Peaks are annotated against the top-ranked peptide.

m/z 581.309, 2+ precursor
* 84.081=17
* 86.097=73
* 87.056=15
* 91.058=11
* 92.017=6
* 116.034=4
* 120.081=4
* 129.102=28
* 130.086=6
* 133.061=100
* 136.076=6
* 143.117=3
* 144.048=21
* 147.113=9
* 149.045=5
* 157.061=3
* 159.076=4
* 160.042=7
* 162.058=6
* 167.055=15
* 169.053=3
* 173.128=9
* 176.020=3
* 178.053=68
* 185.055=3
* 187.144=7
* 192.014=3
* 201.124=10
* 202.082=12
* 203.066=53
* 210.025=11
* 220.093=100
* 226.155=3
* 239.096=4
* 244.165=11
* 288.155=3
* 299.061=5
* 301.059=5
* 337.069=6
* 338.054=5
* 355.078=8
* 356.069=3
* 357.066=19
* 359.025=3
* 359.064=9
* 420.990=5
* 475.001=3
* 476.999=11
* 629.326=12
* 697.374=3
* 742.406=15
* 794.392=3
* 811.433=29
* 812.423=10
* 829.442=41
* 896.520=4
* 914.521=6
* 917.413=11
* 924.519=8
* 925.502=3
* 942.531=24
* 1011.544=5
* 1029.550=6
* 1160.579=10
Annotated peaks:
133.061,y1 +N
220.093,y2 +S
629.326,b6
742.406,b7 +L
829.442,b8 +S
942.531,b9 +I
1029.550,b10 +S
116.034,y1-NH3
202.082,y2-H2O
203.066,y2-NH3
917.413,y9-NH3
811.433,b8-H2O
812.423,b8-NH3
924.519,b9-H2O
925.502,b9-NH3
1011.544,b10-H2O
173.128,int. LS-CO
201.124,int. LS
288.155,int. SIS
84.081,imm K-NH3
86.097,imm L/I
87.056,imm N
Proposed peptide: KVGNTELSISN
Reliability: 99%
PTMs: none
Share of listed intensity explained: 61%
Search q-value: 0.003

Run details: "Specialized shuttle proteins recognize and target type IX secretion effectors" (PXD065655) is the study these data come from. Sample organism: Flavobacterium johnsoniae. Cells cross-linked with DSSO, lysed in DDM, anti-GFP agarose pull-down, short SDS-PAGE stacking, in-gel trypsin digest; nanoLC C18 50 cm, Q Exactive Plus, data-dependent top-10 HCD, label-free quantification. The digest was prepared with trypsin. Measured on Q Exactive Plus. Fragment peaks have been charge-reduced to 1+ wherever their charge could be determined.